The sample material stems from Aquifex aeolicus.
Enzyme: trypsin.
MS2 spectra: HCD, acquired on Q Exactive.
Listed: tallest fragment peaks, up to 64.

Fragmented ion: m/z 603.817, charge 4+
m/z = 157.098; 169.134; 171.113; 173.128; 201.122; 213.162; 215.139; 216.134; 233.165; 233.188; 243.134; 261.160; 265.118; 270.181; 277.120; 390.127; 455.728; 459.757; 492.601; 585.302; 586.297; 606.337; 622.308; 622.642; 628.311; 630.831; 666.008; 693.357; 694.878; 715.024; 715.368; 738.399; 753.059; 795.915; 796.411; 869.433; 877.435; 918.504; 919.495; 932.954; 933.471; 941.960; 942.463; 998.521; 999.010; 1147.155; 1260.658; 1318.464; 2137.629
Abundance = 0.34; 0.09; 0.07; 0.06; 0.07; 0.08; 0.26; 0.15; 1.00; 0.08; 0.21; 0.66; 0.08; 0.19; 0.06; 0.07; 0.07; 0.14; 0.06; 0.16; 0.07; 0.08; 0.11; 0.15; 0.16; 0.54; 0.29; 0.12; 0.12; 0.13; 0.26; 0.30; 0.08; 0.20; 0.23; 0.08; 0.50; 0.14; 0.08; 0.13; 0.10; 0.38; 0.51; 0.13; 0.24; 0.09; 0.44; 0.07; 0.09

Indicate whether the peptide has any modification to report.
No, nothing to report.

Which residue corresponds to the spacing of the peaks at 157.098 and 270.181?
It works out to 113.083, which fits leucine or isoleucine (L/I) (residue mass 113.084).

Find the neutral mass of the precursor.
Using (m/z − 1.00728) × 4, the mass is 2411.239 Da.

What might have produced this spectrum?
GVLFIEYDSKPGSTPKEEFIR
How sure: confident, 99%

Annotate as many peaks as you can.
157.10 b2; 213.16 internal-VL; 215.14 internal-IE-CO; 216.13 internal-SK; 233.17 internal-LF-CO; 243.13 internal-IE; 261.16 internal-LF; 270.18 b3; 277.12 internal-EF; 459.76 y7 2+; 492.60 y13 3+; 585.30 y15 3+; 622.31 y11-NH3 2+; 628.31 y16 3+; 630.83 y11 2+; 666.01 y17 3+; 693.36 y5; 694.88 y12 2+; 715.02 y18 3+; 738.40 y13 2+; 795.92 y14 2+; 796.41 b15 2+; 877.44 y15 2+; 918.50 y7; 932.95 y16-H2O 2+; 941.96 y16 2+; 942.46 y16 2+ isotope; 998.52 y17 2+; 1260.66 y11

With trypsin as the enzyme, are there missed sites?
1 left uncut: after K16.

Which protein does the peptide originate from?
Methyltransferase regulatory domain-containing protein (aq_1085, O67177), residues 102 to 122.

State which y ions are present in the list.
y5, y7, y11, y12, y13, y14, y15, y16, y17 and y18.

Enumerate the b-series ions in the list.
b2, b3 and b15.